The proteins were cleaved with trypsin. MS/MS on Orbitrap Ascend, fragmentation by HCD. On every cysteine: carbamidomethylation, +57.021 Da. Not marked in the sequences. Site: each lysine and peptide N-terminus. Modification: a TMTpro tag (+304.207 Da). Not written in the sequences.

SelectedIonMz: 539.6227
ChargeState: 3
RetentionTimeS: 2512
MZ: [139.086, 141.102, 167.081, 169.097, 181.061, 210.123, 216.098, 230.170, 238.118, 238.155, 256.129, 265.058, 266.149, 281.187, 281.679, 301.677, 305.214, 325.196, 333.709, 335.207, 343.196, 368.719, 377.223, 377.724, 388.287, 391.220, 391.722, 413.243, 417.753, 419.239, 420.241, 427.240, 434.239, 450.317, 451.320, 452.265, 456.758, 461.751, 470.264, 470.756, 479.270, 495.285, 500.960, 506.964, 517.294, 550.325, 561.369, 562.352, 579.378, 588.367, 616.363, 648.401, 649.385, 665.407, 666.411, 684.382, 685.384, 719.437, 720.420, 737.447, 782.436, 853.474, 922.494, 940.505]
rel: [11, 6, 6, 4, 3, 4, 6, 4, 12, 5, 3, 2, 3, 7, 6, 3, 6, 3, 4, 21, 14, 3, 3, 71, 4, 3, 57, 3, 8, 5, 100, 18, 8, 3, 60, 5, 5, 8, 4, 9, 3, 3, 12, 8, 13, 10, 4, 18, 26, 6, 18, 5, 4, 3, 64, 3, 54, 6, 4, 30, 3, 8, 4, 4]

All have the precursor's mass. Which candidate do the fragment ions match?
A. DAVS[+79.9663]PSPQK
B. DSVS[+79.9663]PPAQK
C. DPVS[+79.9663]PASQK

The answer is DPVS[+79.9663]PASQK, option C. Matched b and y ions per candidate: 3 for A, 3 for B and 9 for C.

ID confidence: 0.99
Ion assignments:
141.102 int(PA-CO)
169.097 int(PA)
216.098 int(SQ)
238.118 int(PAS-H2O)
256.129 int(PAS)
265.058 int(S[+79.9663]P)
281.679 y2-NH3++
305.214 cleaved tag
325.196 y3-NH3++
333.709 y3++
417.753 y5++
420.241 b1+
451.320 y1+
452.265 y6-H3PO4++
506.964 precursor-H3PO4+++
517.294 b2+
550.325 y8-H3PO4++
561.369 y2-H2O+
562.352 y2-NH3+
579.378 y2+
588.367 a3+
616.363 b3+
648.401 y3-H2O+
649.385 y3-NH3+
666.411 y3+
685.384 b4-H3PO4+
719.437 y4-H2O+
720.420 y4-NH3+
737.447 y4+
782.436 b5-H3PO4+
853.474 b6-H3PO4+
940.505 b7-H3PO4+